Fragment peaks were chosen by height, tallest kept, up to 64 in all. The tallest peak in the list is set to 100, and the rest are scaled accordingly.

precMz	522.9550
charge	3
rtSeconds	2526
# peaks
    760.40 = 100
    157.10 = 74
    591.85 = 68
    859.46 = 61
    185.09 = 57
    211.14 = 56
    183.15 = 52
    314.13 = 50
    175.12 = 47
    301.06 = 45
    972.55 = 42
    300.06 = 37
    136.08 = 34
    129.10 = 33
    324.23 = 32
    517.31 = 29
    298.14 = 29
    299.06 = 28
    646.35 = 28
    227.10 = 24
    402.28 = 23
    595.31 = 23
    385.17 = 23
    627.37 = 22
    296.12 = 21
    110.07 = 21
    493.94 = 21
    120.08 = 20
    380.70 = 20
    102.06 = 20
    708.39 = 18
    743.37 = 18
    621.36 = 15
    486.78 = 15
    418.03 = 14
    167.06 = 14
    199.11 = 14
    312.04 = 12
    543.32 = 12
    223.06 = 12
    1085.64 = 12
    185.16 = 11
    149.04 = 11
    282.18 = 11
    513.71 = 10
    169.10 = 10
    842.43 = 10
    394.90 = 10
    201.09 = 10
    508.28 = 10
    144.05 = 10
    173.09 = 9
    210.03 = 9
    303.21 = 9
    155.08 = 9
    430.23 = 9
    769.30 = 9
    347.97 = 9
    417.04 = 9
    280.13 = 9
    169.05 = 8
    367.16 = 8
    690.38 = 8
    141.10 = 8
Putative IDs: {"SPEAPLLVNEDVKR": "99%"}
Calculated monoisotopic mass: 1565.8413 Da
Error: +1.2 ppm
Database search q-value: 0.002
Precursor neutral mass: 1565.843 Da
Peaks accounted for: 175.12 -> y1 | 303.21 -> y2 | 402.28 -> y3 | 517.31 -> y4 | 646.35 -> y5 | 760.40 -> y6 | 380.70 -> y6++ | 859.46 -> y7 | 430.23 -> y7++ | 972.55 -> y8 | 486.78 -> y8++ | 1085.64 -> y9 | 543.32 -> y9++ | 591.85 -> y10++ | 627.37 -> y11++ | 493.94 -> y13+++ | 185.09 -> b2 | 314.13 -> b3 | 385.17 -> b4 | 595.31 -> b6 | 708.39 -> b7 | 743.37 -> y6-NH3 | 842.43 -> y7-NH3 | 296.12 -> b3-H2O | 367.16 -> b4-H2O | 690.38 -> b7-H2O | 157.10 -> a2 | 141.10 -> internal AP-CO | 169.10 -> internal AP | 173.09 -> internal EA-CO | 183.15 -> internal PL-CO | 199.11 -> internal PE-CO | 201.09 -> internal EA | 211.14 -> internal PL | 227.10 -> internal PE | 280.13 -> internal PEA-H2O | 282.18 -> internal APL | 298.14 -> internal PEA | 324.23 -> internal PLL | 508.28 -> internal PEAPL | 621.36 -> internal PEAPLL | 102.06 -> E immonium

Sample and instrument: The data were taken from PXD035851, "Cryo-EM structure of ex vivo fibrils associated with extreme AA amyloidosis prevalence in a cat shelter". Organism(s): Felis catus. Experimental condition: strain: domestic short hair; material: kidney; health: AA amyloidosis with renal failure; setting: animal shelter. Proteolysis: trypsin. These are HCD spectra acquired on Q Exactive.